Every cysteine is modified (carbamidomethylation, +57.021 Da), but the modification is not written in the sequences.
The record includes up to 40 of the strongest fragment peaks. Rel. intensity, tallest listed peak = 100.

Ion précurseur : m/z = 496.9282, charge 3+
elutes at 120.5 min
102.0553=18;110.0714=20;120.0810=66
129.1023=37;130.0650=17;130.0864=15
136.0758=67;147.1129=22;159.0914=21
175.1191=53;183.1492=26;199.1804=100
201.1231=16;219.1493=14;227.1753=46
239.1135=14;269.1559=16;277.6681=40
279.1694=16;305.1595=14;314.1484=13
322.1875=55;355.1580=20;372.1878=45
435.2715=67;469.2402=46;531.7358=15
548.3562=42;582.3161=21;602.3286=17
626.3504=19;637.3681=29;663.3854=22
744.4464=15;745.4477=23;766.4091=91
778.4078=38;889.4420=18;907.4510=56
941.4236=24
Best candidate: KENPIEDDLIFR (secure, 99%)
Backbone bonds with an ion: 9 of 11
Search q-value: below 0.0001
Protein match: Tripartite motif-containing protein 2 (TRIM2, Q9C040)
Residues: 464-475
Taxon: Homo sapiens
Measured neutral mass: 1487.763 Da
Order not shown by the fragments: K1-N3
Fragment annotation: int. LI-CO at 199.18 | y3 at 435.27 | imm F at 120.08 | y7 at 907.45 | y2 at 322.19 | y1 at 175.12 | int. LI at 227.18 | b4 at 469.24 | b3 at 372.19 | y4 at 548.36 | y6 at 778.41 | b8 at 941.42 | y5 at 663.39 | b3-NH3 at 355.16 | y7-H2O at 889.44 | imm E at 102.06 | y2-NH3 at 305.16

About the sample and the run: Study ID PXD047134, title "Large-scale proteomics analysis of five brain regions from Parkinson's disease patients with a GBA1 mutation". The sample was prepared from Homo sapiens. Experimental condition: material: brain tissue; clinical group: idiopathic Parkinson's disease. The protease used was trypsin. Which instrument and fragmentation? Q Exactive HF and HCD.